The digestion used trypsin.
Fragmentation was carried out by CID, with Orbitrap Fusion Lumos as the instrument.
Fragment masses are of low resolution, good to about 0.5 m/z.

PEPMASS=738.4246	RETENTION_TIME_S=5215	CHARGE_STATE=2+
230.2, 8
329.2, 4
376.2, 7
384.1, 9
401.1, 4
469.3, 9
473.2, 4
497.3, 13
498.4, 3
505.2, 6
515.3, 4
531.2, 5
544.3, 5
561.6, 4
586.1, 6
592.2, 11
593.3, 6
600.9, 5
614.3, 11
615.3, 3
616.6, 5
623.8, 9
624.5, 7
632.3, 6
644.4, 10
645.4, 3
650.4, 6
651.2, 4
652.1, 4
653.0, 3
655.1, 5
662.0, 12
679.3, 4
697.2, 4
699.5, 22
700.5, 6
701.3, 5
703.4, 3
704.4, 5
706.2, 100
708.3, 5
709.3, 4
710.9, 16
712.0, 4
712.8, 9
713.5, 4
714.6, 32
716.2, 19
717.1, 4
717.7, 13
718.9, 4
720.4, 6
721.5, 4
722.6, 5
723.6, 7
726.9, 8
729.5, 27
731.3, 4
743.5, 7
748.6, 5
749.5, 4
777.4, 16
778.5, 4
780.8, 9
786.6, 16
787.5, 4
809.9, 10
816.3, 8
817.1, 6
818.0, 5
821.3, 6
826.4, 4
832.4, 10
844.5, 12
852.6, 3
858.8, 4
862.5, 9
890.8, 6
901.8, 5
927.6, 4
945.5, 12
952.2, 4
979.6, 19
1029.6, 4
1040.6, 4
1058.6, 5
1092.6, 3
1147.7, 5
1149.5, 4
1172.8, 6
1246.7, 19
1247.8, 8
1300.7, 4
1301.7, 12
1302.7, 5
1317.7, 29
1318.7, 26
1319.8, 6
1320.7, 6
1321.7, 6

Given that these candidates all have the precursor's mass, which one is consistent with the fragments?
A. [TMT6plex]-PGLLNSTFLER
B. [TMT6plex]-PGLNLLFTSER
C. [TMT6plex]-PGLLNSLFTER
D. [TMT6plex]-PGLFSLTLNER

D, namely [TMT6plex]-PGLFSLTLNER. b and y ions that find a matching peak: 7 for A, 7 for B, 7 for C and 15 for D.

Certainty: very strong, 99%
Ion assignments: 384.1 -> b2 | 469.3 -> a3 | 497.3 -> b3 | 498.4 -> b3+i | 531.2 -> y4 | 614.3 -> y5-H2O | 632.3 -> y5 | 644.4 -> b4 | 645.4 -> b4+i | 703.4 -> a5 | 729.5 -> prec-H2O^2 | 731.3 -> b5 | 826.4 -> b6-H2O | 832.4 -> y7 | 844.5 -> b6 | 927.6 -> b7-H2O | 945.5 -> b7 | 979.6 -> y8 | 1040.6 -> b8-H2O | 1058.6 -> b8 | 1092.6 -> y9 | 1172.8 -> b9 | 1301.7 -> b10 | 1302.7 -> b10+i